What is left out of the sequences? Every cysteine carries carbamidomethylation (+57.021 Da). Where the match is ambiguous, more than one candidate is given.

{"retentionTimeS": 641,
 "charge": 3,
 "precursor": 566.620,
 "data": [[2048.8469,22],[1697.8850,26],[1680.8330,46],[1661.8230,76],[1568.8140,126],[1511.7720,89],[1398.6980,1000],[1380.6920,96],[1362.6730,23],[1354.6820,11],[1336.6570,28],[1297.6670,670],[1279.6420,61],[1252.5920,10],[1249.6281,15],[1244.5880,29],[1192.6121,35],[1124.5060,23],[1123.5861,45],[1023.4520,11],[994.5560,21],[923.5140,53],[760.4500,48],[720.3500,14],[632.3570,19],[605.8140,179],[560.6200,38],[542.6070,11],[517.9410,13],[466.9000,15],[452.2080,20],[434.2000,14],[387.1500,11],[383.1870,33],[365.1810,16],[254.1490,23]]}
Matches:
- EGITSSEAYKEEVKK: 0.99
PTMs: none; Elemental formula: C73H120N18O28; Calculated monoisotopic mass: 1696.8519 Da; From protein: PH domain-containing protein (PDIGIT_LOCUS1095, A0A9W4U303); Residues whose order the peaks leave open: E11-K15
Peak assignments:
mz,ion
632.3570,y5
760.4500,y6
923.5140,y7
994.5560,y8
1123.5861,y9
605.8140,y10^2
1297.6670,y11
1398.6980,y12
1511.7720,y13
1568.8140,y14
1192.6121,y10-H2O
1279.6420,y11-H2O
1380.6920,y12-H2O
383.1870,b4-H2O
560.6200,prec-H2O^3

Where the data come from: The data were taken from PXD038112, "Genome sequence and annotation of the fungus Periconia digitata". Material from Periconia digitata was analysed. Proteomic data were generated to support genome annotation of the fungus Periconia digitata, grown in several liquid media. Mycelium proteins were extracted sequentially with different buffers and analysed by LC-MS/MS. Experimental condition: strain: Y3 (CNCM I-4278); material: mycelium. The sample was digested using trypsin. Run on timsTOF Pro.